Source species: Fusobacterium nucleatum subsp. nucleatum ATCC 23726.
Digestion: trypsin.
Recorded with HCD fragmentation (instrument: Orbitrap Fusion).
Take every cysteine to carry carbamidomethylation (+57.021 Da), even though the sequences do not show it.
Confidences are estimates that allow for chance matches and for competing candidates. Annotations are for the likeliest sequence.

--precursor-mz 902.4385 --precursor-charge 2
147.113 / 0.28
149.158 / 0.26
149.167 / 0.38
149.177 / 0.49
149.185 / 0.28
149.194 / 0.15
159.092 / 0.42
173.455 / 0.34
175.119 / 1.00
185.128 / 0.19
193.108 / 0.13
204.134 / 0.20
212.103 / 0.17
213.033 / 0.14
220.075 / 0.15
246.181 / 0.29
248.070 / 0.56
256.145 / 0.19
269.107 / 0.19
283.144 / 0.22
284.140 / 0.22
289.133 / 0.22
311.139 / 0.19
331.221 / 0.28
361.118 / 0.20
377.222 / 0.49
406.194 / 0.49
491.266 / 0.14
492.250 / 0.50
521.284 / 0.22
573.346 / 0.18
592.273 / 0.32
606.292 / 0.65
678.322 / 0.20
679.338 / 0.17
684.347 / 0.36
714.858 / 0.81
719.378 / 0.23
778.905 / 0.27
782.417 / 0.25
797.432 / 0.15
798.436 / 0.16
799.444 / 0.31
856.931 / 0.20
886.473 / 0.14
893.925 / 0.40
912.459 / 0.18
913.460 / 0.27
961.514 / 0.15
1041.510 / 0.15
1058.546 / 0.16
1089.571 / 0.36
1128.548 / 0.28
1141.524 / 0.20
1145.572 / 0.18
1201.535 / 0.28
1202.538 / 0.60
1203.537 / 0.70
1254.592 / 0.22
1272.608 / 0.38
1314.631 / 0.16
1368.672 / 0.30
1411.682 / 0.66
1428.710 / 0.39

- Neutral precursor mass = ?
  The neutral mass is 1802.862 Da, from (m/z − 1.00728) × 2.

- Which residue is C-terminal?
  Arginine, R.

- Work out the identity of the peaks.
  175.119 is y1, 331.221 is y2, 573.346 is y4, 799.444 is y6, 1058.546 is y9, 1145.572 is y10, 1428.710 is y12, 714.858 is y12++, 778.905 is y13++, 248.070 is b2, 782.417 is y6-NH3, 913.460 is y7-NH3, 1041.510 is y9-NH3, 1128.548 is y10-NH3, 1314.631 is y11-NH3, 1411.682 is y12-NH3, 220.075 is a2, 893.925 is precursor-NH3++, 159.092 is immonium W

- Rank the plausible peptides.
  SCKPWSGAMPEIERR 99%

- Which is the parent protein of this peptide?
  R-phenyllactate dehydratase, medium subunit (fldB, D5RC20), residues 357 to 371.

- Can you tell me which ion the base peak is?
  mz=175.119; ion=y1; description=the last residue (R), charge 1+